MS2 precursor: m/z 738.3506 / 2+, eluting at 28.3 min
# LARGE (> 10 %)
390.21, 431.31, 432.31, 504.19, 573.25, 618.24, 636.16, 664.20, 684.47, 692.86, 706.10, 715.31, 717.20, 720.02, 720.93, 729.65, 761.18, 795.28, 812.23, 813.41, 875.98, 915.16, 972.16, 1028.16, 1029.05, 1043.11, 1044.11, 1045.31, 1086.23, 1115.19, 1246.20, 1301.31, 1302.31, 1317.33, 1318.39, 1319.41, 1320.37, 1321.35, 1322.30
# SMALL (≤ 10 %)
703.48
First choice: [TMT6plex]-C[Carbamidomethyl]NC[Carbamidomethyl]PPGLSGER
Probability correct: 0.99
Modified residues: a TMT 6/10/11-plex tag on the N-terminus, carbamidomethylation on C1 and carbamidomethylation on C3; Precursor mass error: +0.5 ppm; Intensity explained: 45%; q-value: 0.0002; Neutral mass: 1474.687 Da; Order not shown by the fragments: G9-E10
Peak assignments: 812.23 = y8+ | 664.20 = b3+ | 636.16 = a3+ | 1301.31 = b10+ | 1028.16 = b7+ | 1086.23 = y10+ | 972.16 = y9+ | 715.31 = y7+ | 504.19 = b2+ | 390.21 = b1+ | 915.16 = b6+ | 795.28 = y8-NH3+ | 813.41 = y8+ isotope | 1029.05 = b7+ isotope | 1115.19 = b8+ | 1302.31 = b10+ isotope | 618.24 = y6+ | 761.18 = b4+

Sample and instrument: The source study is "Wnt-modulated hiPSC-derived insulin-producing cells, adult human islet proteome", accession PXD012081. Sample organism: Homo sapiens. The sample was digested using trypsin. Which instrument and fragmentation? Orbitrap Fusion and CID. Fragment tolerance: 0.5 m/z.